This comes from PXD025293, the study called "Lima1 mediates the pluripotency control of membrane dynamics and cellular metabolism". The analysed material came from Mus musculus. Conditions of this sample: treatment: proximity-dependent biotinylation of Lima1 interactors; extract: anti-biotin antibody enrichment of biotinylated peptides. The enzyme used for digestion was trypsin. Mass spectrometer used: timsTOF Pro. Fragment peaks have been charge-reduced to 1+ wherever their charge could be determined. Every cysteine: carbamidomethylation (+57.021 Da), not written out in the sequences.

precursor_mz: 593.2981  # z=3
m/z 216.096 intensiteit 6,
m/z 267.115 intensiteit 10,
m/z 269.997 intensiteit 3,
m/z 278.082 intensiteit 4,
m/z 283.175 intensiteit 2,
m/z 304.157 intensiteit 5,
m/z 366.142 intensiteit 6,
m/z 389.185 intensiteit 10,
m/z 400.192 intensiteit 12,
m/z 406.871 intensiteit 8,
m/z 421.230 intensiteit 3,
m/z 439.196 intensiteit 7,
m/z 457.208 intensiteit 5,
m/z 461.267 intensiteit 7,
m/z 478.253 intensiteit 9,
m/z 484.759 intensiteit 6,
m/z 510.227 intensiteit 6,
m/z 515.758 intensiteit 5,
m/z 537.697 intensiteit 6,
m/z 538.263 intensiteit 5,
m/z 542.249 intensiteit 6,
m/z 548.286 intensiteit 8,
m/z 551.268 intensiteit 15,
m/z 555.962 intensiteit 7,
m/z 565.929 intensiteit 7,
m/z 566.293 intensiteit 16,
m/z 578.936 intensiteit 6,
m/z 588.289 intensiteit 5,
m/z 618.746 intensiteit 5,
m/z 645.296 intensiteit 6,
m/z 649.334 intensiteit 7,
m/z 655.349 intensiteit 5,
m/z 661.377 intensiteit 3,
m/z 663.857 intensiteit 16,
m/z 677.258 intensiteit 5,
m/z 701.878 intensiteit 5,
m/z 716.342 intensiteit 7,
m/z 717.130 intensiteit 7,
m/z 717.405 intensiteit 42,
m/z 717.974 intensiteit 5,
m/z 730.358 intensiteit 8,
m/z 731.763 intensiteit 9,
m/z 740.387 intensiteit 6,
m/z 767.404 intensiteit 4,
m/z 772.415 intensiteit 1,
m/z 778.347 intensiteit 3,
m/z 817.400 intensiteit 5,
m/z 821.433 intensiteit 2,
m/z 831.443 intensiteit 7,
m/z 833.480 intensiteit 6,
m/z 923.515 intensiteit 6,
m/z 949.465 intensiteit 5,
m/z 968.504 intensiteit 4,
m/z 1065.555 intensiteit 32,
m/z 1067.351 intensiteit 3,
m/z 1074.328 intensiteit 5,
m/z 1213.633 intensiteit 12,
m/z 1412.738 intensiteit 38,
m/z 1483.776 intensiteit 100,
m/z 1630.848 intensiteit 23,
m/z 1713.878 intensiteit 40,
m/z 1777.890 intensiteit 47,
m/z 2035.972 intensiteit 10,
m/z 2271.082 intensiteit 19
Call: M[Oxidation]FASLFPHNPQFIGR
Match confidence: 99%
Modified residues: oxidation on M1
Molecular formula: C83H120N22O20S
Precursor mass error: -2.5 ppm
Cleavages seen: 7 of 14
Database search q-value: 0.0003
Protein: Ribosome production factor 1 (Rpf1, Q7TND5)
Location: 262-276
Taxon: Mus musculus
What each peak is: 717.405 y6 | 831.443 y7 | 968.504 y8 | 484.759 y8(2+) | 1065.555 y9 | 1412.738 y12 | 1483.776 y13 | 1630.848 y14 | 366.142 b3 | 649.334 b6-CH4SO | 267.115 a2 | 1777.890 prec